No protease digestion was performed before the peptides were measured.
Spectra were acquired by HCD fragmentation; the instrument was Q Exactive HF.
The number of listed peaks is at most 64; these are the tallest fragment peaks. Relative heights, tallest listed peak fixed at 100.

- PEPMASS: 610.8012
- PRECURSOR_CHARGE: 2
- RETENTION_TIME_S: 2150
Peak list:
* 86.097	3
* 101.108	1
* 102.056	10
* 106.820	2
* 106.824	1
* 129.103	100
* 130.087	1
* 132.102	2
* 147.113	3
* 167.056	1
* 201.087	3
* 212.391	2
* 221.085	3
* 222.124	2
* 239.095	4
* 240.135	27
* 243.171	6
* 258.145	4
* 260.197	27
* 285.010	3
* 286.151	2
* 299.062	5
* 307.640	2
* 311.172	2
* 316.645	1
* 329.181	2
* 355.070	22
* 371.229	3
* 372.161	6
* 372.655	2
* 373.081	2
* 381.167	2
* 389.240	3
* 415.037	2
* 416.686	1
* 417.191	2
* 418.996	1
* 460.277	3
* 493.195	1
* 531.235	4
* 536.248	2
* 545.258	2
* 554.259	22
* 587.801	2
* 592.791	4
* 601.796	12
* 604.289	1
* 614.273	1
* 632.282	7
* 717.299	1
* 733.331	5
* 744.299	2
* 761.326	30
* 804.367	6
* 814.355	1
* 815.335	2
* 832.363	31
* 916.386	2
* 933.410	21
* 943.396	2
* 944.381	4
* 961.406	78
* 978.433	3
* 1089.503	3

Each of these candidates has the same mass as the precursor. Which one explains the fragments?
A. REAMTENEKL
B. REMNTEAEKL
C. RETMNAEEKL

Candidate B, REMNTEAEKL.

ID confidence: 0.99
Marked peaks: 132.102: y_1, 260.197: y_2, 389.240: y_3, 460.277: y_4, 286.151: b_2, 417.191: b_3, 531.235: b_4, 632.282: b_5, 316.645: b_5^2, 761.326: b_6, 381.167: b_6^2, 832.363: b_7, 416.686: b_7^2, 961.406: b_8, 1089.503: b_9, 545.258: b_9^2, 243.171: y_2-NH3, 371.229: y_3-H2O, 614.273: b_5-H2O, 307.640: b_5-H2O^2, 744.299: b_6-NH3, 372.161: b_6-H2O^2, 372.655: b_6-NH3^2, 814.355: b_7-H2O, 815.335: b_7-NH3, 943.396: b_8-H2O, 944.381: b_8-NH3, 536.248: b_9-H2O^2, 604.289: a_5, 733.331: a_6, 804.367: a_7, 933.410: a_8, 601.796: parent-H2O^2, 201.087: int. EA, 240.135: int. EK-H2O, 258.145: int. EK, 311.172: int. AEK-H2O, 329.181: int. AEK, 86.097: immonium L/I, 101.108: immonium K, 102.056: immonium E